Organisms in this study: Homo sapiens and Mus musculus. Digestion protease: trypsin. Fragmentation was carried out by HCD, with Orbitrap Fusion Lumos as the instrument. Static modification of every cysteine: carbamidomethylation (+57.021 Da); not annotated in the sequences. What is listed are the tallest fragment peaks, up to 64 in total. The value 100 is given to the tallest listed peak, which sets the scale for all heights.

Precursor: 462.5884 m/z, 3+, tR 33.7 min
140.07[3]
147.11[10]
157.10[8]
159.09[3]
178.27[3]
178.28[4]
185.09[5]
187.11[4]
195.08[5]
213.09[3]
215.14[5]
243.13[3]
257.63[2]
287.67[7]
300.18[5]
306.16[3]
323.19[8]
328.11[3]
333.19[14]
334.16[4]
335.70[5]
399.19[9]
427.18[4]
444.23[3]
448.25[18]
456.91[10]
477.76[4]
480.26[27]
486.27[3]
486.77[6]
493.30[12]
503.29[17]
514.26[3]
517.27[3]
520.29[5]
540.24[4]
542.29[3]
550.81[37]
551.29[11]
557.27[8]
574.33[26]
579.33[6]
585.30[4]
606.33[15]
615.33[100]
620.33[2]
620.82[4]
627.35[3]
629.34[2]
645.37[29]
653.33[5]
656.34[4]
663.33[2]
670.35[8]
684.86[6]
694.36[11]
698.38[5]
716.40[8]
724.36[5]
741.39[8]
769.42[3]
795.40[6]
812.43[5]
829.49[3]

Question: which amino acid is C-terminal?
Lysine, i.e. K.

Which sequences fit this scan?
(carb)-LEDRLAAAAREK (probable, 90%)

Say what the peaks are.
147.11	y1
157.10	b1
287.67	y5++
323.19	y6++
456.91	parent-NH3+++
486.27	y4-NH3
493.30	y9++
503.29	y4
514.26	int EDRL
540.24	b4-NH3
542.29	y10-NH3++
550.81	y10++
557.27	b4
574.33	y5
606.33	y11-H2O++
615.33	y11++
620.33	b11++
645.37	y6
653.33	b5-NH3
670.35	b5
716.40	y7
724.36	b6-NH3
741.39	b6
795.40	b7-NH3
812.43	b7
829.49	y8

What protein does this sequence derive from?
Splicing factor, suppressor of white-apricot homolog (SFSWAP, Q12872, Homo sapiens), residues 655 to 666 (other genes whose proteins hold it: 1).